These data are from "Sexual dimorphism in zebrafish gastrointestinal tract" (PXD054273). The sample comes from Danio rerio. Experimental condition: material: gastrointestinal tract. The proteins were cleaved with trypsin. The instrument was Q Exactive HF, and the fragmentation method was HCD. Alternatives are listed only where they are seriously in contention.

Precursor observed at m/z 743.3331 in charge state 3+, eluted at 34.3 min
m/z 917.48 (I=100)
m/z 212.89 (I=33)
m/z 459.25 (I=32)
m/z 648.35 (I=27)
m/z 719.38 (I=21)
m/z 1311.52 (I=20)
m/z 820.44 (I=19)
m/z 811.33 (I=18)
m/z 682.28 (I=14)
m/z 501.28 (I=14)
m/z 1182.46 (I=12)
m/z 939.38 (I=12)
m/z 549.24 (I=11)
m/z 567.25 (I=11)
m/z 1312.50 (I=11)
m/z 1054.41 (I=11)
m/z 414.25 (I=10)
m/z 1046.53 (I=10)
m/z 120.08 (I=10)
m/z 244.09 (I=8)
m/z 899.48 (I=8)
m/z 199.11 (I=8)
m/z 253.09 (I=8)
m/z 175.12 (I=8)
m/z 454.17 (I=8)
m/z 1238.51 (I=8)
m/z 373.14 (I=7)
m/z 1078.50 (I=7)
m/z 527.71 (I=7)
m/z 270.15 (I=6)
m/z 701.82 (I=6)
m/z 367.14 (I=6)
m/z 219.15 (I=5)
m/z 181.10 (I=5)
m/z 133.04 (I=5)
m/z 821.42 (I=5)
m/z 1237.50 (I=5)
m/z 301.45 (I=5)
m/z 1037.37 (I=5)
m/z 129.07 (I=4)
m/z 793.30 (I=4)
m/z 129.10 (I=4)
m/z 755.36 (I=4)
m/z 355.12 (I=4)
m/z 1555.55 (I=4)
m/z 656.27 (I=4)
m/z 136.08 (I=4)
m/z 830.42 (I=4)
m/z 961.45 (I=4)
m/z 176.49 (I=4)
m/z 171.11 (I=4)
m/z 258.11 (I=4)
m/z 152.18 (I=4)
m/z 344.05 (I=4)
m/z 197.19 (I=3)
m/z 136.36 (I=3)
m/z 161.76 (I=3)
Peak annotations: imm F at 120.08 | PT-CO internal at 171.11 | y1 at 175.12 | PT-H2O internal at 181.10 | PT internal at 199.11 | QD internal at 244.09 | b2 at 253.09 | EQ internal at 258.11 | PTA internal at 270.15 | DEQ-H2O internal at 355.12 | b3 at 367.14 | DEQ internal at 373.14 | y4 at 414.25 | b4 at 454.17 | y9++ at 459.25 | y5 at 501.28 | b9++ at 527.71 | b5-H2O at 549.24 | b5 at 567.25 | y6 at 648.35 | b6 at 682.28 | y7 at 719.38 | b7-H2O at 793.30 | b7 at 811.33 | y8 at 820.44 | y9-H2O at 899.48 | y9 at 917.48 | b8 at 939.38 | b9-NH3 at 1037.37 | y10 at 1046.53 | b9 at 1054.41 | b10 at 1182.46 | b11 at 1311.52
Shortlist:
  N[+0.9840]HNSIDEQDQEPTAFSPAAR, very strong
Molecular formula: C92H138N28O37
Theoretical neutral mass: 2226.9778 Da
Intensity explained: 76%
Backbone bonds with an ion: 16 of 19
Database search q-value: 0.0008
Protein's organism: Danio rerio
Residues the ladder does not order: N1-H2, P17-A19